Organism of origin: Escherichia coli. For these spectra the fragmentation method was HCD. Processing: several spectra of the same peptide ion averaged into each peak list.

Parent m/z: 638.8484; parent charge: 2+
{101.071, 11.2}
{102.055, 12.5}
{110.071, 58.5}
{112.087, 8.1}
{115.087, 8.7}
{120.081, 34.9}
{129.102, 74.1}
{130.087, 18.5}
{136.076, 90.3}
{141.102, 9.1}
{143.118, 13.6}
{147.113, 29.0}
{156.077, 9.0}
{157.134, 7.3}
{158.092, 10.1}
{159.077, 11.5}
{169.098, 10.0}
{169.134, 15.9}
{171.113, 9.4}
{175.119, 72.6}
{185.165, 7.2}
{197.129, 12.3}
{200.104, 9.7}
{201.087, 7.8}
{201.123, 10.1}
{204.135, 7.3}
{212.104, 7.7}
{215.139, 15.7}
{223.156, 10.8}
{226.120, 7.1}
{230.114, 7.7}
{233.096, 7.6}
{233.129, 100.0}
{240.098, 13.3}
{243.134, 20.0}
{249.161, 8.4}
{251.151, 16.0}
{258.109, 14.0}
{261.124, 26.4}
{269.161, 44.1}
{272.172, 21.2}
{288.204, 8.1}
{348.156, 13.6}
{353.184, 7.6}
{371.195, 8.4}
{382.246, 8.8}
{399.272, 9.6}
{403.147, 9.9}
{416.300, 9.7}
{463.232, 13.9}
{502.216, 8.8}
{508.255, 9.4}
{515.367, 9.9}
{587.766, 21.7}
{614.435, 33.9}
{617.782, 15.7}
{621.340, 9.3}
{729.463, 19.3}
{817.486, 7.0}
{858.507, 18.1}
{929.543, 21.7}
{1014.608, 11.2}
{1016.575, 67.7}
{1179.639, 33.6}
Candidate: PYSAEDVVKLR, secure
Mods: none
Annotation: 175.119 is y1 | 288.204 is y2 | 416.300 is y3 | 515.367 is y4 | 614.435 is y5 | 729.463 is y6 | 858.507 is y7 | 929.543 is y8 | 1016.575 is y9 | 1179.639 is y10 | 261.124 is b2 | 348.156 is b3 | 158.092 is y1-NH3 | 399.272 is y3-NH3 | 233.129 is a2 | 159.077 is SA internal | 201.087 is AE internal | 403.147 is SAED internal | 102.055 is E immonium | 112.087 is R-NH3 immonium | 136.076 is Y immonium